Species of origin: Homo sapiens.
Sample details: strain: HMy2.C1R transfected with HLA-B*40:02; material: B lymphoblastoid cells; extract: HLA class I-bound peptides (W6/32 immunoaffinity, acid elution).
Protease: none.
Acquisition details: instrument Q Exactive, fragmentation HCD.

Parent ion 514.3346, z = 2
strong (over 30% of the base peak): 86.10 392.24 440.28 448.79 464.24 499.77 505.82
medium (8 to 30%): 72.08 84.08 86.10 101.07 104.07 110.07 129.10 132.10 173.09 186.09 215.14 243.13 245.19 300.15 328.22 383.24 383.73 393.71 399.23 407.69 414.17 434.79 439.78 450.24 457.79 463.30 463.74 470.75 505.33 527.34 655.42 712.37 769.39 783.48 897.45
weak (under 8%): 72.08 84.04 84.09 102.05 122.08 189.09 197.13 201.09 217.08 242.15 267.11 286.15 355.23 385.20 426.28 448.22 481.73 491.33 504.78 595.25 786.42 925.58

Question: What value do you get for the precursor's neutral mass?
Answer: M = (m/z − 1.00728) × 2 = 1026.655 Da.

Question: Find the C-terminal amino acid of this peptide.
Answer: Leucine or isoleucine, i.e. L/I.

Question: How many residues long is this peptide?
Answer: 8 residues long.

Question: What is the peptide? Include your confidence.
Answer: REIKKQLL (very likely)

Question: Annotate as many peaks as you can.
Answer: 132.10 (y1); 245.19 (y2); 286.15 (b2); 399.23 (b3); 655.42 (b5); 328.22 (b5^2); 783.48 (b6); 392.24 (b6^2); 448.79 (b7^2); 355.23 (y3-H2O); 383.24 (b6-H2O^2); 383.73 (b6-NH3^2); 439.78 (b7-H2O^2); 440.28 (b7-NH3^2); 505.33 (precursor-H2O^2); 505.82 (precursor-NH3^2); 242.15 (internal-QL); 84.04 (Imm-E-H2O); 84.08 (Imm-K-NH3); 86.10 (Imm-L/I)
Likely co-fragmented peptide: LERQGQGQL (2+), giving 243.13 (b2); 712.37 (b6); 769.39 (b7); 786.42 (y7); 897.45 (b8)